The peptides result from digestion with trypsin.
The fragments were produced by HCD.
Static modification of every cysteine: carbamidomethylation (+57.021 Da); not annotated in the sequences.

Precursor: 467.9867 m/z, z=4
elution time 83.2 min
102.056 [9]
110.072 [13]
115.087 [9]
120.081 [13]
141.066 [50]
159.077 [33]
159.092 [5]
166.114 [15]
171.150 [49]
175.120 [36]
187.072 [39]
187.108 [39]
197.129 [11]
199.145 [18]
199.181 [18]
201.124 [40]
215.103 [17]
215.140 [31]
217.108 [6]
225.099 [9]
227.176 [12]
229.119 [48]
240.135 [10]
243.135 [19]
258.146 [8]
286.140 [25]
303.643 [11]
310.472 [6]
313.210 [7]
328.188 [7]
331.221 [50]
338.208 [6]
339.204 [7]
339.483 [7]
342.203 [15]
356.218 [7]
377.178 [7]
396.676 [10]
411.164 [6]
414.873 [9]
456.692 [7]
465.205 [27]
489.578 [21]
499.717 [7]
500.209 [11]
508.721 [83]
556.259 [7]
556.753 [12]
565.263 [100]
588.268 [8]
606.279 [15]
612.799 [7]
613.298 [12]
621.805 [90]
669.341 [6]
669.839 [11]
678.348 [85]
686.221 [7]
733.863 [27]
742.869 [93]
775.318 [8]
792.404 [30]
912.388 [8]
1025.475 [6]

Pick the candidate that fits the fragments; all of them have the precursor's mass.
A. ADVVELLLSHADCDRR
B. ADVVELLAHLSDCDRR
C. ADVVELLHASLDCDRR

Result: A, ADVVELLLSHADCDRR.

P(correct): 0.99
What each peak is: [(102.06, "immonium E"), (110.07, "immonium H"), (159.08, "a2"), (166.11, "y2²⁺"), (171.15, "internal VV-CO"), (175.12, "y1"), (187.07, "b2"), (187.11, "internal DV-CO"), (199.15, "internal VV"), (199.18, "internal LL-CO"), (201.12, "internal LS"), (215.10, "internal DV"), (215.14, "internal EL-CO"), (225.10, "internal SH"), (227.18, "internal LL"), (229.12, "internal VE"), (243.14, "internal EL"), (258.15, "a3"), (286.14, "b3"), (303.64, "y4²⁺"), (310.47, "y7³⁺"), (313.21, "y2-H2O"), (328.19, "internal VVE"), (331.22, "y2"), (338.21, "internal ELL-H2O"), (339.48, "y8³⁺"), (342.20, "internal VEL"), (356.22, "internal ELL"), (377.18, "y9³⁺"), (396.68, "y6²⁺"), (411.16, "internal SHAD"), (414.87, "y10³⁺"), (456.69, "y7-NH3²⁺"), (465.21, "y7²⁺"), (499.72, "y8-H2O²⁺"), (500.21, "y8-NH3²⁺"), (508.72, "y8²⁺"), (556.26, "y9-H2O²⁺"), (556.75, "y9-NH3²⁺"), (565.26, "y9²⁺"), (588.27, "y4-H2O"), (606.28, "y4"), (612.80, "y10-H2O²⁺"), (613.30, "y10-NH3²⁺"), (621.81, "y10²⁺"), (669.34, "y11-H2O²⁺"), (669.84, "y11-NH3²⁺"), (678.35, "y11²⁺"), (733.86, "y12-H2O²⁺"), (742.87, "y12²⁺"), (775.32, "y6-NH3"), (792.40, "y13²⁺")]